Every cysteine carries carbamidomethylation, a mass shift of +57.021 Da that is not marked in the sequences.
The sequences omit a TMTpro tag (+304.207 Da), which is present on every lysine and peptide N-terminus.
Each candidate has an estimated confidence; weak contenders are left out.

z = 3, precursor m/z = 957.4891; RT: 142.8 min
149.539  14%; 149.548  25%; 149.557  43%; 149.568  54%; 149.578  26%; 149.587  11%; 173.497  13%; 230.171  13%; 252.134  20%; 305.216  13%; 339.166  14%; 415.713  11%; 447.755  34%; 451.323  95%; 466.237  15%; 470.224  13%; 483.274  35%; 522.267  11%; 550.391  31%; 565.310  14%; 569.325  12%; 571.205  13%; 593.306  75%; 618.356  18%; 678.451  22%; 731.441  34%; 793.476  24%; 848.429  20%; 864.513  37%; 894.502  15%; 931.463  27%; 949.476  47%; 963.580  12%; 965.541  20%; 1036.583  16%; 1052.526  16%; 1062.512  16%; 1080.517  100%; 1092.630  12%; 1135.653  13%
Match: CGAPSATMPATAETQEVADQVK (confident, 99%)
Modified residues: only the fixed ones
Chemical formula: C108[13C]14H202N28[15N]4O42S2
Theoretical neutral mass: 2869.4447 Da
Precursor error: +0.3 ppm
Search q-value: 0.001
Fragment annotation: 451.323 is y1 +K; 550.391 is y2 +V; 678.451 is y3 +Q; 793.476 is y4 +D; 864.513 is y5 +A; 963.580 is y6 +V; 1092.630 is y7 +E; 522.267 is b2 +CG; 593.306 is b3 +A; 848.429 is b6 +PSA; 949.476 is b7 +T; 1080.517 is b8 +M; 931.463 is b7-H2O; 1062.512 is b8-H2O; 565.310 is a3; 1052.526 is a8; 470.224 is internal PATAE; 305.216 is whole tag

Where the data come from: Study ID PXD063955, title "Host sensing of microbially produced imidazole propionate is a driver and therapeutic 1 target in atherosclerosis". Sample: Mus musculus. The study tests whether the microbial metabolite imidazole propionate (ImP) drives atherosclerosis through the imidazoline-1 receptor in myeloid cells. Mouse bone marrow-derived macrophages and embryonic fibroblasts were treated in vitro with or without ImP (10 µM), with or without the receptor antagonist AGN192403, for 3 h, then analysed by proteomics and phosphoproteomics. Proteolytic enzyme: trypsin. Instrument: Orbitrap Fusion (fragmentation by HCD).